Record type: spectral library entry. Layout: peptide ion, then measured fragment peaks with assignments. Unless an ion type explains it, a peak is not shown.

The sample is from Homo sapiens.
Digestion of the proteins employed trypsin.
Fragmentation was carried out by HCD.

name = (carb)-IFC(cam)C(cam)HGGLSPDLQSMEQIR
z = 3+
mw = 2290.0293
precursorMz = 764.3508
Product m/z|I|Ion
213.086|58|PD internal
288.201|12|y2+
300.118|19|SPD internal
326.170|23|PDL internal
416.260|24|y3+
437.215|19|y7-H2O++
454.229|24|PDLQ internal
545.303|56|y4+
600.289|13|y10-NH3++
608.802|48|y10++
676.343|58|y5+
873.424|15|y7-H2O+
874.411|26|y7-NH3+
891.432|100|y7+
988.407|44|b8+
1004.515|27|y8+
1057.429|56|b9-H2O+
1067.975|21|y18++
1075.440|55|b9+
1119.543|19|y9+
1216.599|39|y10+
1287.521|57|b11+
1400.604|16|b12+
P(correct): 0.99